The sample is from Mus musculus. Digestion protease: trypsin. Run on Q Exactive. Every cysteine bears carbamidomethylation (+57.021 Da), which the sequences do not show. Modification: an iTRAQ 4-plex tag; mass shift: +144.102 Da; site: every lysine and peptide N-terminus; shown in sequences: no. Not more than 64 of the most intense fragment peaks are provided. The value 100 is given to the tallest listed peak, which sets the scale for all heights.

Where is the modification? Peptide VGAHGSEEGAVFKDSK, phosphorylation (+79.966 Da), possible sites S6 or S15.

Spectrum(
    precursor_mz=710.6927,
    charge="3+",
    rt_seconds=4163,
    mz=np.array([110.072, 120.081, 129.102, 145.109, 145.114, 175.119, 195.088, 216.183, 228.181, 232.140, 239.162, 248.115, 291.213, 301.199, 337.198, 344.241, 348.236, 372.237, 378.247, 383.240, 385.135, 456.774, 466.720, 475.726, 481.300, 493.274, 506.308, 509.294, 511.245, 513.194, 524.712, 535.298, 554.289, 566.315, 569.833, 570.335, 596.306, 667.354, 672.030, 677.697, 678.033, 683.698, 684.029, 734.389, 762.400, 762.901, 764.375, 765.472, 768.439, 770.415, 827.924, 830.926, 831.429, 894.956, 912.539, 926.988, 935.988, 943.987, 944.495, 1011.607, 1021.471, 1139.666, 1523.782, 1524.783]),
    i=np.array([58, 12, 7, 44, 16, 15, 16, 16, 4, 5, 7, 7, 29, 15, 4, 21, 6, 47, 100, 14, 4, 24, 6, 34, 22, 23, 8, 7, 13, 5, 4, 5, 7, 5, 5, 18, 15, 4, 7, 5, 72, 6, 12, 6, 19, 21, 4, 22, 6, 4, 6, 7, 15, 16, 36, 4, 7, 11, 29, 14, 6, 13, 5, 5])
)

The answer is S6, corresponding to VGAHGS(+79.97)EEGAVFKDSK. A fit to y2 at 378.247, y5 2+ at 456.774 and y5 at 912.539 is obtained with S6 and not with S15.

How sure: 99%
Labelled peaks: y1 = 291.213, y2 = 378.247, y3 = 493.274, y4 = 765.472, y4 2+ = 383.240, y5 = 912.539, y5 2+ = 456.774, y6 = 1011.607, y6 2+ = 506.308, y8 = 1139.666, y8 2+ = 570.335, b2 = 301.199, b3 = 372.237, b4 = 509.294, b5 = 566.315, b9 2+ = 524.712, y12-H3PO4 = 1523.782, y12-H3PO4 2+ = 762.400, y13-H3PO4 2+ = 830.926, y15-H3PO4 2+ = 894.956, b7-H3PO4 = 764.375, b9-H3PO4 2+ = 475.726, b10-H3PO4 2+ = 511.245, b13-H3PO4 2+ = 770.415, b14-H3PO4 2+ = 827.924, a1 = 216.183, a3 = 344.241, a4 = 481.300, p-H3PO4 3+ = 678.033, int(HG) = 195.088, int(FKD) = 535.298, immonium H = 110.072, immonium F = 120.081, cleaved tag = 145.109, y12-H3PO4 2+ iso1 = 762.901, y12-H3PO4 iso1 = 1524.783